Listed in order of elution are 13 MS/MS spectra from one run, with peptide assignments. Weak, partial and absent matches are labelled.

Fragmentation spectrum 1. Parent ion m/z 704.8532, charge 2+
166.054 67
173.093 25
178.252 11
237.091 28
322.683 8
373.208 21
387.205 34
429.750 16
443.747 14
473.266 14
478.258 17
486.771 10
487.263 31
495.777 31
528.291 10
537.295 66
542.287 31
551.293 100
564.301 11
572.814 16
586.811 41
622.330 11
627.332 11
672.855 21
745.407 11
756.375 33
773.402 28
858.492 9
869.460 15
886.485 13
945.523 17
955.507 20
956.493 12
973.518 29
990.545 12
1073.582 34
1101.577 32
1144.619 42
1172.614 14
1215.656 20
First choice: not identified

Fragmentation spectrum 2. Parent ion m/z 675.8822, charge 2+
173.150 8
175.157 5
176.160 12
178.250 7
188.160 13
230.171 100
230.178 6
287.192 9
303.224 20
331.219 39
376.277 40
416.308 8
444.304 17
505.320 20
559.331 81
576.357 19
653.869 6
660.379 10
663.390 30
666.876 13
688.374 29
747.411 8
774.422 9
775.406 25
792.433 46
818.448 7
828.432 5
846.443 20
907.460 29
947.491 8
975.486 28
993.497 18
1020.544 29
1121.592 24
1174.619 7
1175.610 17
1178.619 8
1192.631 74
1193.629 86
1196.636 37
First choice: [+229.1629]-TLDSAEEK[+229.1629]
Probability: 0.35
Labelled peaks: [(376.277, "y1"), (505.320, "y2"), (792.433, "y5"), (907.460, "y6"), (1020.544, "y7"), (331.219, "b1"), (444.304, "b2"), (559.331, "b3"), (846.443, "b6"), (975.486, "b7"), (688.374, "y4-17"), (774.422, "y5-18"), (775.406, "y5-17"), (828.432, "b6-18"), (303.224, "a1"), (416.308, "a2"), (818.448, "a6"), (947.491, "a7"), (666.876, "p-18^2+"), (230.171, "intact tag")]

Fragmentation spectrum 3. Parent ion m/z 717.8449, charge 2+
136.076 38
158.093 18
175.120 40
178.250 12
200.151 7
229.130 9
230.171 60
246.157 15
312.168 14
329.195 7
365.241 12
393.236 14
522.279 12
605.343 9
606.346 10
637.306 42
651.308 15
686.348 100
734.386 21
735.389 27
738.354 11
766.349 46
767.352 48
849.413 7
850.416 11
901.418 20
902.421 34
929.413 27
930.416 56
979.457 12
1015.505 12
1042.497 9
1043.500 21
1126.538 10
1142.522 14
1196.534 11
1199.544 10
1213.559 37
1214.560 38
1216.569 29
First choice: [+229.1629]-YEDEYLM[+15.9949]AR
Probability: 0.99
Labelled peaks: [(175.120, "y1"), (246.157, "y2"), (393.236, "b1"), (522.279, "b2"), (637.306, "b3"), (766.349, "b4"), (929.413, "b5"), (1042.497, "b6"), (158.093, "y1-17"), (229.130, "y2-17"), (329.195, "y3-64"), (605.343, "y5-64"), (734.386, "y6-64"), (849.413, "y7-64"), (365.241, "a1"), (738.354, "a4"), (901.418, "a5"), (136.076, "imm. Y"), (230.171, "intact tag")]

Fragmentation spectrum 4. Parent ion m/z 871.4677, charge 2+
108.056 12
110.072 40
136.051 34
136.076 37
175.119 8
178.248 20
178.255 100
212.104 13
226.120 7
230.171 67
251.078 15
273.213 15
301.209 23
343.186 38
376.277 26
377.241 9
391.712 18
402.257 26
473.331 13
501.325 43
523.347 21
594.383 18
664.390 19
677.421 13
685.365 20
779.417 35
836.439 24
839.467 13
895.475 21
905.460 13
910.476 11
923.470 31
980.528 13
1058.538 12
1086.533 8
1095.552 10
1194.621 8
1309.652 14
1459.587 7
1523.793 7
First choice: unidentified

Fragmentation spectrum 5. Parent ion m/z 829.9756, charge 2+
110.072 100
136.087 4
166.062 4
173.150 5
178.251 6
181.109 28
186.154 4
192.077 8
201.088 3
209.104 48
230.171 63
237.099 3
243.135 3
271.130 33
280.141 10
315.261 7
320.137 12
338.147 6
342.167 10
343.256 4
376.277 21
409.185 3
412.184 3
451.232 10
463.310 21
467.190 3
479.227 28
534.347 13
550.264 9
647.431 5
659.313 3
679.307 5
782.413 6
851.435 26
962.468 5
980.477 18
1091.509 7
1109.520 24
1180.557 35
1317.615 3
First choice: [+229.1629]-IPENAVTEAEK[+229.1629]
Probability: 0.60
Labelled peaks: [(376.277, "y1"), (343.256, "b1"), (315.261, "a1"), (230.171, "intact tag")]

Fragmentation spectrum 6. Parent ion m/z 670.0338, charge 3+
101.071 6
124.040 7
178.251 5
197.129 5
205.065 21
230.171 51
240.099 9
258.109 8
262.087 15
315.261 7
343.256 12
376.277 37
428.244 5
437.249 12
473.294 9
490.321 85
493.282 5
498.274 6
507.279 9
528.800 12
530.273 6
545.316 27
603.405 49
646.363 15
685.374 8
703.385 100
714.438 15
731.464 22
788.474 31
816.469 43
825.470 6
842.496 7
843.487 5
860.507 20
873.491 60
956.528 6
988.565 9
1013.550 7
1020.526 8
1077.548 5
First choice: [+229.1629]-ISDTGIGM[+15.9949]GAEQLNK[+229.1629]
Probability: 0.99
Labelled peaks: [(376.277, "y1"), (490.321, "y2"), (603.405, "y3"), (731.464, "y4"), (860.507, "y5"), (988.565, "y7"), (343.256, "b1"), (545.316, "b3"), (646.363, "b4"), (703.385, "b5"), (816.469, "b6"), (873.491, "b7"), (1020.526, "b8"), (1077.548, "b9"), (473.294, "y2-17"), (714.438, "y4-17"), (842.496, "y5-18"), (843.487, "y5-17"), (685.374, "b5-18"), (956.528, "b8-64"), (1013.550, "b9-64"), (315.261, "a1"), (788.474, "a6"), (205.065, "int(GM[+15.9949])"), (240.099, "int(EQ-18)"), (258.109, "int(EQ)"), (262.087, "int(GM[+15.9949]G)"), (101.071, "imm. Q"), (230.171, "intact tag")]

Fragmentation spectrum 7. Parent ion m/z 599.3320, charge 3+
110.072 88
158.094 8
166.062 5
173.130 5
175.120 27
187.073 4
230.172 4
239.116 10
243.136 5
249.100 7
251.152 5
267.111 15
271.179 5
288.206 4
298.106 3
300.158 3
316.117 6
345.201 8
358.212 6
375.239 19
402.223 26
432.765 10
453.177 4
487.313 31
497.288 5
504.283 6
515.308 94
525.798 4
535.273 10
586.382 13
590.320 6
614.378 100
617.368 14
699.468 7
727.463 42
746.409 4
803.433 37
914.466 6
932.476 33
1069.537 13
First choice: [+229.1629]-DGIVIHEGELESLR
Probability: 0.99
Labelled peaks: [(175.120, "y1"), (288.206, "y2"), (375.239, "y3"), (504.283, "y4"), (617.368, "y5"), (746.409, "y6"), (803.433, "y7"), (932.476, "y8"), (1069.537, "y9"), (535.273, "y9^2+"), (345.201, "b1"), (402.223, "b2"), (515.308, "b3"), (614.378, "b4"), (727.463, "b5"), (432.765, "b6^2+"), (497.288, "b7^2+"), (525.798, "b8^2+"), (590.320, "b9^2+"), (158.094, "y1-17"), (271.179, "y2-17"), (358.212, "y3-17"), (914.466, "y8-18"), (487.313, "a3"), (586.382, "a4"), (699.468, "a5"), (187.073, "int(EG)"), (239.116, "int(HE-28)"), (243.136, "int(EL)"), (249.100, "int(HE-18)"), (251.152, "int(IH)"), (267.111, "int(HE)"), (298.106, "int(EGE-18)"), (300.158, "int(GEL)"), (316.117, "int(EGE)"), (453.177, "int(HEGE)"), (110.072, "imm. H"), (230.172, "intact tag")]

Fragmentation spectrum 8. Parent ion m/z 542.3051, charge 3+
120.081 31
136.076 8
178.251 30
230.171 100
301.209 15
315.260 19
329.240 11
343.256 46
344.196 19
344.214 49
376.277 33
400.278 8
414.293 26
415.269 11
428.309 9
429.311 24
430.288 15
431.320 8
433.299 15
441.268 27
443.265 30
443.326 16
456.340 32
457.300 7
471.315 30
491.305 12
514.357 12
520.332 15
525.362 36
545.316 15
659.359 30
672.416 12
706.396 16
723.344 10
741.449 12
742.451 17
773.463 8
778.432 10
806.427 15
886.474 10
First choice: [+229.1629]-SIDNFLSQDK[+229.1629]
Probability: 0.95
Labelled peaks: [(376.277, "y1"), (491.305, "y2"), (706.396, "y4"), (430.288, "b2"), (545.316, "b3"), (659.359, "b4"), (806.427, "b5"), (778.432, "a5"), (120.081, "imm. F"), (230.171, "intact tag")]

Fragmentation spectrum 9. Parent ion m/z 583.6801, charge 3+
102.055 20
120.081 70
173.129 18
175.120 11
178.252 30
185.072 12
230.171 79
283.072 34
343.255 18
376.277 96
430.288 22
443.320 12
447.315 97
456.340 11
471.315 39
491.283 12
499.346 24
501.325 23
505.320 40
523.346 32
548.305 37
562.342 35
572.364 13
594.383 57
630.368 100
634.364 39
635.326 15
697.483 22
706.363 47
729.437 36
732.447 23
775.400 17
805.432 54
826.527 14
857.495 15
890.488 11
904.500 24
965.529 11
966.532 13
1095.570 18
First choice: [+229.1629]-FEEAVVIGIDAK[+229.1629]
Probability: 0.99
Labelled peaks: [(376.277, "y1"), (447.315, "y2"), (562.342, "y3"), (732.447, "y5"), (635.326, "b3"), (706.363, "b4"), (805.432, "b5"), (904.500, "b6"), (430.288, "y2-17"), (102.055, "imm. E"), (120.081, "imm. F"), (230.171, "intact tag")]
Probable co-eluting peptide: [+229.1629]-TVAEVQDWFAK[+229.1629] [z=3] - b3 501.325, y3 594.383, b4 630.368, b5 729.437, b6 857.495

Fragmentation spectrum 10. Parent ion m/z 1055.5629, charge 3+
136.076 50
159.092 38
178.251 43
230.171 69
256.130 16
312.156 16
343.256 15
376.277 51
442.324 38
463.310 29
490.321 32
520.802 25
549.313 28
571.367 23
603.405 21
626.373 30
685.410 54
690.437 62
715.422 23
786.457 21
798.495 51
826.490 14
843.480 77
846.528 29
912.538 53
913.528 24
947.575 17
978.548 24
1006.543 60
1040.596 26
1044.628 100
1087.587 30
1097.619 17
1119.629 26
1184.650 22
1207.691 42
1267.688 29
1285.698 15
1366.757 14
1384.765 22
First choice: unassigned

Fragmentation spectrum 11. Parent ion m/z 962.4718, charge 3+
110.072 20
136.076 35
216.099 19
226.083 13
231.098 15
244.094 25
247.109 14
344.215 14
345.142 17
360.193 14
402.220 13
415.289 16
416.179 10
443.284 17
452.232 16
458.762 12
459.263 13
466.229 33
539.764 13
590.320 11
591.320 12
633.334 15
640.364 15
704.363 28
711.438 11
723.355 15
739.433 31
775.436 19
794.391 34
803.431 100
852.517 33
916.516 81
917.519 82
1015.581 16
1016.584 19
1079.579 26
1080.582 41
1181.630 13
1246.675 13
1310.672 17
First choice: [+229.1629]-YSDQAHFIYELLQNADDAGATSAR
Probability: 0.60
Labelled peaks: [(633.334, "y7"), (723.355, "b4"), (794.391, "b5"), (466.229, "b6^2+"), (539.764, "b7^2+"), (110.072, "imm. H"), (136.076, "imm. Y")]

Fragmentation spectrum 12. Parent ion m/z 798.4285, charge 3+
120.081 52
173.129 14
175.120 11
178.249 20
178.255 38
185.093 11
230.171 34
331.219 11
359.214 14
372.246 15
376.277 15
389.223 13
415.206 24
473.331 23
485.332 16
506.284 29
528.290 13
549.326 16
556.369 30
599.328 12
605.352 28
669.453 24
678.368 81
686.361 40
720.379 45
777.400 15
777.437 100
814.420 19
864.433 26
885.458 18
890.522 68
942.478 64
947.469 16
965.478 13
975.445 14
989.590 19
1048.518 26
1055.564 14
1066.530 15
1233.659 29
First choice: [+229.1629]-EC[+57.0215]QEAGAFALVLEC[+57.0215]IPK[+229.1629]
Probability: 0.40
Labelled peaks: [(376.277, "y1"), (473.331, "y2"), (359.214, "b1"), (975.445, "b7"), (331.219, "a1"), (120.081, "imm. F"), (230.171, "intact tag")]

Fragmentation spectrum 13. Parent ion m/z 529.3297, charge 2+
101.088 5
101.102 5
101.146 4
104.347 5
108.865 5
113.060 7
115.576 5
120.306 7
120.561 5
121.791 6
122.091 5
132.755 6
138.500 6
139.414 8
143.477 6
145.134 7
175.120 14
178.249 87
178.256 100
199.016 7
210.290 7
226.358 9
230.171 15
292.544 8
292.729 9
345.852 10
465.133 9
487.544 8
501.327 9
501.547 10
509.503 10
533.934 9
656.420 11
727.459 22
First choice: none found

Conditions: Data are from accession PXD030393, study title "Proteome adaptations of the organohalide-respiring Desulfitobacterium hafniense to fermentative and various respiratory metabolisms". The sample was obtained from Desulfitobacterium hafniense DCB-2. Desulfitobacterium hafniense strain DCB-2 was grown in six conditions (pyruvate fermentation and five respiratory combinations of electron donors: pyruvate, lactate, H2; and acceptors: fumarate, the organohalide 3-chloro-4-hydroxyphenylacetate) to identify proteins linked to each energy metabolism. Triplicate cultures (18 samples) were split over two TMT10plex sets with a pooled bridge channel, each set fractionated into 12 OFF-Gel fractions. Cleaved with trypsin. For these measurements the instrument was Orbitrap Fusion Lumos and fragmentation was done by HCD.